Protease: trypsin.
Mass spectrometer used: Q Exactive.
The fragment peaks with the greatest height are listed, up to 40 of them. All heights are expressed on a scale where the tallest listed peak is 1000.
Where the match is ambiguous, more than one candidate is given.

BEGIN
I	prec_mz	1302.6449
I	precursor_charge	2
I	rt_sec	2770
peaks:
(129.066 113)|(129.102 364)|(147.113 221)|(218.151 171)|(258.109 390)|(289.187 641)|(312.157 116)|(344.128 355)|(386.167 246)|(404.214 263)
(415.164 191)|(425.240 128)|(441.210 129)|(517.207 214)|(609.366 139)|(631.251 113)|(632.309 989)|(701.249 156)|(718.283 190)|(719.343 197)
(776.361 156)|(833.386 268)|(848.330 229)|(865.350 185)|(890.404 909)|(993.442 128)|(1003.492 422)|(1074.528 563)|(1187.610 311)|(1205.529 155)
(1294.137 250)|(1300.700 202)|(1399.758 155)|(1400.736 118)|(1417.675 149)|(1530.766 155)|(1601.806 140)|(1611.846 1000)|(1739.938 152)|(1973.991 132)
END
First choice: GAEQMNSFKPDVIIALGGGSPMDAAK
ID confidence: almost certain
Not ruled out: -
Modifications: none; Formula: C112H182N30O37S2; Mass error: +1.1 ppm; Stretches of unproven order: G1-A2, P10-D11, P21-M22
Peaks accounted for: b_2 (129.066) | y_1-H2O (129.102) | y_1 (147.113) | y_2 (218.151) | b_3 (258.109) | y_3 (289.187) | PDV internal (312.157) | PMD internal (344.128) | b_4 (386.167) | y_4 (404.214) | PMDA internal (415.164) | PDVI internal (425.240) | b_5 (517.207) | PDVIIA internal (609.366) | b_6 (631.251) | y_6 (632.309) | b_7-NH3 (701.249) | b_7 (718.283) | y_7 (719.343) | y_8 (776.361) | y_9 (833.386) | b_8-NH3 (848.330) | b_8 (865.350) | y_10 (890.404) | b_9 (993.442) | y_11 (1003.492) | y_12 (1074.528) | y_13 (1187.610) | b_11 (1205.529) | precursor-NH3(2+) (1294.137) | y_14 (1300.700) | y_15 (1399.758) | b_13 (1417.675) | b_14 (1530.766) | b_15 (1601.806) | y_17 (1611.846) | y_18 (1739.938)